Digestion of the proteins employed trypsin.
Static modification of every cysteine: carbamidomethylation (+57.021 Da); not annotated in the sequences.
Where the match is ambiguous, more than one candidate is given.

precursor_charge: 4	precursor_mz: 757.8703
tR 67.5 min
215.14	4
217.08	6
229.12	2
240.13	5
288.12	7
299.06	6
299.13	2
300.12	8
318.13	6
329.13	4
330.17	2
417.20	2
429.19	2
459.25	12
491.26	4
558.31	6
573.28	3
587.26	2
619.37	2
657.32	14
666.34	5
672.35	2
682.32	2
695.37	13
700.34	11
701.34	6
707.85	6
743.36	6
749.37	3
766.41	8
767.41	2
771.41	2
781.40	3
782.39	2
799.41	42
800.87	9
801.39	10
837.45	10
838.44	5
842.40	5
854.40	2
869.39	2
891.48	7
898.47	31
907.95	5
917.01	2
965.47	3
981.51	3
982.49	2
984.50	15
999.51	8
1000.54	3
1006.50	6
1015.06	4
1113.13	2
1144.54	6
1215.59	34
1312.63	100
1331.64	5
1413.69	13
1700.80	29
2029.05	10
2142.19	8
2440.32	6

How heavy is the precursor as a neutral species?
The value is 3027.452 Da, the product of (m/z − 1.00728) and 4.

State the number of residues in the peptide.
Its length is 28 residues.

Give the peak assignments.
{"y3": 459.25, "y4": 558.31, "y5": 695.37, "y6": 766.41, "y7": 837.45, "y8": 984.50, "y9": 1144.54, "y11": 1312.63, "y12": 1413.69, "y15": 1700.80, "b4": 429.19, "b6": 587.26, "b7": 700.34, "b8": 799.41, "b9": 898.47, "b10": 999.51, "b12": 1215.59, "y15-NH3++": 842.40, "b7-H2O": 682.32, "b8-H2O": 781.40, "b10-H2O": 981.51, "b10-H2O++": 491.26, "a7": 672.35, "a8": 771.41, "int IT": 215.14, "int TD": 217.08, "int DI": 229.12, "int TDA": 288.12, "int TTD-H2O": 300.12, "int TTD": 318.13, "int PAC": 329.13, "int TDI": 330.17, "int VTTD": 417.20}

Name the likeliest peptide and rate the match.
1) AGYHTGLVVTTDITDATPACFAAHVFHR (confidence 90%)